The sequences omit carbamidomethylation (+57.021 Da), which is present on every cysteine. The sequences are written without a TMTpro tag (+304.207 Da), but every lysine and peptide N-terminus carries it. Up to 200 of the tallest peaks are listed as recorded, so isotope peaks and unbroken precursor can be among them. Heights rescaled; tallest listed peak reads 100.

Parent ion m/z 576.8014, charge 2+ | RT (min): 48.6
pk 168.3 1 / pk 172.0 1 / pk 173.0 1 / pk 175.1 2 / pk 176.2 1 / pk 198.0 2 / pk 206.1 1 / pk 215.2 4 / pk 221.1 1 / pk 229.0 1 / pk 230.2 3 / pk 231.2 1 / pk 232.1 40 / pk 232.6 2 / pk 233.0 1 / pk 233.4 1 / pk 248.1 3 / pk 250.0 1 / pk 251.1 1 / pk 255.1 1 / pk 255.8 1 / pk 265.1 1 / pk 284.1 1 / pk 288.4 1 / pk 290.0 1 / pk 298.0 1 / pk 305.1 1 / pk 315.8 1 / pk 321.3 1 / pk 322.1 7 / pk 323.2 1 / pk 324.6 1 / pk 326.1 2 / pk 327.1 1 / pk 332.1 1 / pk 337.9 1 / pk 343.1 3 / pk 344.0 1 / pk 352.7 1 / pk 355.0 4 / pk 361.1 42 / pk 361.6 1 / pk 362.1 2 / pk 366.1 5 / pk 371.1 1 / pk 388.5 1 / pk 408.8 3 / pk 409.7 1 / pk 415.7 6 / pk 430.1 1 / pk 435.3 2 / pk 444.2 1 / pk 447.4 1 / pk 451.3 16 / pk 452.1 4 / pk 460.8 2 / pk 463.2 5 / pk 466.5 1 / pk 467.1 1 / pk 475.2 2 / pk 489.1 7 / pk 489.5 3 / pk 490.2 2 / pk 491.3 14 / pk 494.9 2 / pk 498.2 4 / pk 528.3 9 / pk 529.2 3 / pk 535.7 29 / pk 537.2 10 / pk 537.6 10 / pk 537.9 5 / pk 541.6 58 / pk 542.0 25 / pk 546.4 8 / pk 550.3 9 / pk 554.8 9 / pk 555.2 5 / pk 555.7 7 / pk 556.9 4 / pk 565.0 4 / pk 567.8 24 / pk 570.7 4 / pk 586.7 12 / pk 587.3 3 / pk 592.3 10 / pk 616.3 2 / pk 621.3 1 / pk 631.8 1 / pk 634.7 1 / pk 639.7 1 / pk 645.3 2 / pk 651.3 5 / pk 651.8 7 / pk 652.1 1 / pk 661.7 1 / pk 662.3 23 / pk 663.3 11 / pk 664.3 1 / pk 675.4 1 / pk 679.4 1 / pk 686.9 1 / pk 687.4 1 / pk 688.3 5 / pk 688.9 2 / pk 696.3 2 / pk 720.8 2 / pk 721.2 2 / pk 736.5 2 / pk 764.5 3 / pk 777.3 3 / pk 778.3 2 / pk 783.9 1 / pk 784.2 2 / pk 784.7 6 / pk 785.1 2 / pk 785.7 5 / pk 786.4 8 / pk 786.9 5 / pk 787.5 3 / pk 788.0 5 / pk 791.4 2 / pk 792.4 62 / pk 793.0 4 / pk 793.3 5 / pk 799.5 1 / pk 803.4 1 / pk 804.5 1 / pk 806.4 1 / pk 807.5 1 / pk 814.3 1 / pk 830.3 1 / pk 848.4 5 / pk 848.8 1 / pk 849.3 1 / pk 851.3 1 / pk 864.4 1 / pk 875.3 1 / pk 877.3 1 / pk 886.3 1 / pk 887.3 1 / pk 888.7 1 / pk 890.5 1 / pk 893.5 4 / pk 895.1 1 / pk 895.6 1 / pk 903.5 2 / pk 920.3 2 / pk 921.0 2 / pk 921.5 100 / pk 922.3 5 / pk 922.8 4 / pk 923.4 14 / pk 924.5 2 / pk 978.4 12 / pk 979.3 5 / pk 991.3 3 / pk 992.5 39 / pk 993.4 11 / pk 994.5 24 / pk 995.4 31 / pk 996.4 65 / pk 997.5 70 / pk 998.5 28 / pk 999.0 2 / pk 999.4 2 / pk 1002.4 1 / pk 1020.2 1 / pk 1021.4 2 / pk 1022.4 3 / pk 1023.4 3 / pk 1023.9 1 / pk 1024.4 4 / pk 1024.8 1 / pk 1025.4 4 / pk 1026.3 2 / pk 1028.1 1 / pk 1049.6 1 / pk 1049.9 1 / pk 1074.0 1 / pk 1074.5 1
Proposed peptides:
1. WTAEEGR (prob. 99%)
Monoisotopic mass: 1151.5896 Da; Explained intensity: 32%; Backbone bonds with an ion: 6 of 6; Neutral mass: 1151.588 Da
Fragment matches: 921.5 b5, 792.4 b4, 361.1 y3, 232.1 y2, 567.8 precursor-H2O++, 662.3 y6, 491.3 b1, 978.4 b6, 663.3 b3, 592.3 b2, 463.2 a1, 922.3 b5 M+1, 979.3 b6 M+1, 893.5 a5, 903.5 b5-H2O, 175.1 y1, 664.3 b3 M+1

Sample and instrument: The sample originates from Streptomyces formicae. Conditions of this sample: material: whole-cell biomass; medium: SFM agar; time: 5 days growth. Protein digestion was performed with trypsin. Spectra were recorded on Orbitrap Eclipse using CID fragmentation. Fragment m/z values are accurate only to about 0.5.